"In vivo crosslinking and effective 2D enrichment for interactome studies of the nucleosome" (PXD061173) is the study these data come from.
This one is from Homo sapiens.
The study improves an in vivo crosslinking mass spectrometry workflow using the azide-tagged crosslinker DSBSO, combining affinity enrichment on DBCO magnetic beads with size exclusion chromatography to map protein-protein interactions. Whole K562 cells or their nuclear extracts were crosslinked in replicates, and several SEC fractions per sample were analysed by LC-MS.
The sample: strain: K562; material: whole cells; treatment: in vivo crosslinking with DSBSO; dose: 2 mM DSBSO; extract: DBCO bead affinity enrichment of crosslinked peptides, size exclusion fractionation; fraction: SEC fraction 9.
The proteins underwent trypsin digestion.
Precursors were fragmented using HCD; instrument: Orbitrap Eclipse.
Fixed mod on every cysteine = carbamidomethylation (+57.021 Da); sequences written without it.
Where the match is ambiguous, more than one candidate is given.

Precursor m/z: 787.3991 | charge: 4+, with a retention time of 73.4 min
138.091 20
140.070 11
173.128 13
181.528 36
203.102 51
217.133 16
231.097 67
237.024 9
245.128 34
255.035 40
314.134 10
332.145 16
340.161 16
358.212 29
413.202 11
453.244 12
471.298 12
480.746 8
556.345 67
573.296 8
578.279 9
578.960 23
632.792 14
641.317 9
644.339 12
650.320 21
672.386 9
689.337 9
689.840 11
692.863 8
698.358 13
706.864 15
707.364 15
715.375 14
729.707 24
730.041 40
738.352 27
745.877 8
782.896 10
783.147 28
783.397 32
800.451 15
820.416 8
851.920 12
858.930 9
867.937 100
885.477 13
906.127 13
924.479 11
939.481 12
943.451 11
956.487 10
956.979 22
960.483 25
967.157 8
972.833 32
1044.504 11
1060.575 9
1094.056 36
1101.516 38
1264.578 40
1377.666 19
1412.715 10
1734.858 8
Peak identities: a2 = 203.102, int. PF-CO = 217.133, b2 = 231.097, int. PF = 245.128, b3-H2O = 314.134, b3 = 332.145, int. PGGQ = 340.161, int. LPF = 358.212, b4-H2O = 413.202, int. PGGQL = 453.244, int. LPFL = 471.298, b8^2 = 480.746, y5 = 578.279, y15^3 = 578.960, y11^2 = 632.792, b12-H2O^2 = 641.317, b12^2 = 650.320, y12^2 = 689.337, y12^2 isotope = 689.840, b13^2 = 706.864, b13^2 isotope = 707.364, y20^3 = 729.707, y20^3 isotope = 730.041, y13^2 = 745.877, parent-H2O^4 = 782.896, parent-NH3^4 = 783.147, parent-NH3^4 isotope = 783.397, b7 = 800.451, b15-NH3^2 = 820.416, y15-H2O^2 = 858.930, y15^2 = 867.937, y24^3 = 906.127, y16^2 = 924.479, y8 = 943.451, b8 = 960.483, y26^3 = 972.833, y9 = 1044.504, y20^2 = 1094.056, y10 = 1101.516, y11 = 1264.578, y12 = 1377.666, b13 = 1412.715, y15 = 1734.858
Top hit: TETVQKLCPGGQLPFLLYGTEVHTDTNK (confidence 99%)
Mass error: -2.6 ppm
Share of listed intensity explained: 71%
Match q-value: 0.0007
Organism: Homo sapiens
Neutral mass: 3145.567 Da
Order not shown by the fragments: T1-E2, Q5-L7, P9-Q12, P14-F15, E21-H23, T24-K28